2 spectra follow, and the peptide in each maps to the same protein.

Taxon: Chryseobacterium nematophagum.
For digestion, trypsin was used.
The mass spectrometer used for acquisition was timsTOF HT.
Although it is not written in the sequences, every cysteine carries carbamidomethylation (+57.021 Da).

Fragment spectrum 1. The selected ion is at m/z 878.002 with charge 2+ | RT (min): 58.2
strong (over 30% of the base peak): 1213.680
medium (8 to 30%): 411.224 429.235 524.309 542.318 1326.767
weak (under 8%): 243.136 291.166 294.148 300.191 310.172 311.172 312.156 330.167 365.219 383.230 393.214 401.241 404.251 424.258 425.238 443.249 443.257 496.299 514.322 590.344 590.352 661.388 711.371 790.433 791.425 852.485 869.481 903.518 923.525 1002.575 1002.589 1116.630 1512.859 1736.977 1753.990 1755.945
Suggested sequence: ELSVIPNVIEASVISGK [very high, 99%]
Fragment matches: 243.136 b(2)+, 291.166 y(3)+, 300.191 int(LSV), 311.172 int(PNV), 312.156 b(3)-H2O+, 330.167 b(3)+, 401.241 a(4)+, 404.251 y(4)+, 411.224 b(4)-H2O+, 424.258 int(VIPN), 429.235 b(4)+, 443.257 y(9)-H2O++, 514.322 a(5)+, 524.309 b(5)-H2O+, 542.318 b(5)+, 590.352 y(6)+, 661.388 y(7)+, 790.433 y(8)+, 852.485 b(8)+, 869.481 prec-NH3++, 903.518 y(9)+, 1002.589 y(10)+, 1116.630 y(11)+, 1213.680 y(12)+, 1326.767 y(13)+, 1512.859 y(15)+

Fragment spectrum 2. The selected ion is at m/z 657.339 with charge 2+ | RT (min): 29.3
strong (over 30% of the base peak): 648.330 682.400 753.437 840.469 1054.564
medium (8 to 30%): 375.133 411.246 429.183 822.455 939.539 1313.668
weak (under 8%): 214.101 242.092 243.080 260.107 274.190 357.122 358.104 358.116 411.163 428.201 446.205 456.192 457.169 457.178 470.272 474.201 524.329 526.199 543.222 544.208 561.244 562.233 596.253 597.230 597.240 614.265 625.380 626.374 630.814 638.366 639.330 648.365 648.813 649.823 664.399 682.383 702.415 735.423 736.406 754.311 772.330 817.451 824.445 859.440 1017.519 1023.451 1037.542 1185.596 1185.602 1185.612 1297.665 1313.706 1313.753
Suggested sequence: QMDVSAGTIHVR [very high, 99%]
Fragment matches: 242.092 b(2)-H2O+, 243.080 b(2)-NH3+, 260.107 b(2)+, 274.190 y(2)+, 357.122 b(3)-H2O+, 358.104 b(3)-NH3+, 375.133 b(3)+, 411.246 y(3)+, 446.205 a(4)+, 456.192 b(4)-H2O+, 457.178 b(4)-NH3+, 470.272 y(9)++, 474.201 b(4)+, 524.329 y(4)+, 543.222 b(5)-H2O+, 544.208 b(5)-NH3+, 614.265 b(6)-H2O+, 625.380 y(5)+, 648.330 prec-H2O++, 682.400 y(6)+, 735.423 y(7)-H2O+, 736.406 y(7)-NH3+, 753.437 y(7)+, 772.330 b(8)-H2O+, 822.455 y(8)-H2O+, 840.469 y(8)+, 939.539 y(9)+, 1023.451 b(10)-NH3+, 1037.542 y(10)-NH3+, 1054.564 y(10)+, 1185.602 y(11)+, 1313.668 prec+

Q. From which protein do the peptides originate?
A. AsnC family transcriptional regulator (D1631_15395, A0A3M7TJD9).

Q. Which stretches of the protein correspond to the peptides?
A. QMDVSAGTIHVR (30-41), ELSVIPNVIEASVISGK (87-103).

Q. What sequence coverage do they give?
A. 29 of 156 residues covered (19%).